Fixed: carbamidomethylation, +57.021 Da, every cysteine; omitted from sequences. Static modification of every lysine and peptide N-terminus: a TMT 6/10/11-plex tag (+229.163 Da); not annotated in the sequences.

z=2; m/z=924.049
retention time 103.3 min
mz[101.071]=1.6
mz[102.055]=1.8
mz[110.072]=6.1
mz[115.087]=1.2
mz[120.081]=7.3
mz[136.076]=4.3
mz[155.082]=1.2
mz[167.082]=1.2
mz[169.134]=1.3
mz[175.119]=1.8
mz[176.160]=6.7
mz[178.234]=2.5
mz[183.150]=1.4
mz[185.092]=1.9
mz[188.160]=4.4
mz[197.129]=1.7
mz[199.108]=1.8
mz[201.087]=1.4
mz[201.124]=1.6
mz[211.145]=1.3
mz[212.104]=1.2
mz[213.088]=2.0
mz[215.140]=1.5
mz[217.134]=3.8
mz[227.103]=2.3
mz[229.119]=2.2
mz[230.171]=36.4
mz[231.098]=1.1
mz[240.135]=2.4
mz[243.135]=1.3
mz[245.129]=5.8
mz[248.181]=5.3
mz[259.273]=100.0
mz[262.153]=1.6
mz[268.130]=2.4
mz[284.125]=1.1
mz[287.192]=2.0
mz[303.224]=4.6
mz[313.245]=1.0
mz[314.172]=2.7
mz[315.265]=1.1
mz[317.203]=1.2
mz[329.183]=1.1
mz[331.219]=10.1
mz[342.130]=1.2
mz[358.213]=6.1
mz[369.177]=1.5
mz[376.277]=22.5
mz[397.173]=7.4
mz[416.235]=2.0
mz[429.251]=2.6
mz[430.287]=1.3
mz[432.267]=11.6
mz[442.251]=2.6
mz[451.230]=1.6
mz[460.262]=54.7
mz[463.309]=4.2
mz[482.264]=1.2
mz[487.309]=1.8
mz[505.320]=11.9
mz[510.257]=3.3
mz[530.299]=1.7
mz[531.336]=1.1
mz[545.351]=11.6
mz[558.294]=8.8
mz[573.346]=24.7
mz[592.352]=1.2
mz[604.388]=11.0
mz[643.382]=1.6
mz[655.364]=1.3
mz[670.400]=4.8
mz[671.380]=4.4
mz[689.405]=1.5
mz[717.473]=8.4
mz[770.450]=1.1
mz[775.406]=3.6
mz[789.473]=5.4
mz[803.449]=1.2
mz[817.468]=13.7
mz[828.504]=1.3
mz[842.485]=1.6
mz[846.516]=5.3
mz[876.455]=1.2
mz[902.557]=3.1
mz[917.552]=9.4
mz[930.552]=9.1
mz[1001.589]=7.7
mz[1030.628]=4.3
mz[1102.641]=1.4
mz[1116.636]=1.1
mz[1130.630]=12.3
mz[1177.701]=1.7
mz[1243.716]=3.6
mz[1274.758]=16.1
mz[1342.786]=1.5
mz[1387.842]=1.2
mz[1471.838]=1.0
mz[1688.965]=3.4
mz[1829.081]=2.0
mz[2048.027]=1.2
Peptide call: TELPFLAEIVEK (prob. 99%)
Chemical formula: C81[13C]8H145N15[15N]2O24; Backbone bonds with an ion: 11 of 11; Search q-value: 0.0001; Protein match: 2-isopropylmalate synthase (leuA, P94565); Species: Bacillus subtilis
Peak annotations: 102.055 (Imm-E), 120.081 (Imm-F), 183.150 (LP-CO internal), 201.087 (AE internal), 201.124 (VE-CO internal), 211.145 (LP internal), 215.140 (EL-CO internal), 217.134 (PF-CO internal), 229.119 (VE internal), 230.171 (tag ion), 243.135 (EL internal), 245.129 (PF internal), 303.224 (a1), 314.172 (LAE internal), 331.219 (b1), 358.213 (LPF internal), 376.277 (y1), 429.251 (PFLA internal), 432.267 (a2), 442.251 (b2-H2O), 460.262 (b2), 487.309 (y2-H2O), 505.320 (y2), 545.351 (a3), 558.294 (PFLAE internal), 573.346 (b3), 604.388 (y3), 670.400 (b4), 671.380 (PFLAEI internal), 717.473 (y4), 789.473 (a5), 817.468 (b5), 828.504 (y5-H2O), 846.516 (y5), 902.557 (a6), 917.552 (y6), 930.552 (b6), 1001.589 (b7), 1030.628 (y7), 1102.641 (a8), 1130.630 (b8), 1177.701 (y8), 1243.716 (b9), 1274.758 (y9), 1342.786 (b10), 1387.842 (y10), 1471.838 (b11)

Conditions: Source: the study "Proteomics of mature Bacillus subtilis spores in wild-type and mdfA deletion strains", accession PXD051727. Species of origin: Bacillus subtilis PY79. The sample: strain: PY79; material: mature spores; extract: high pH reversed-phase peptide fraction; fraction: 4. Peptides were generated by digestion with trypsin. Run on Orbitrap Fusion.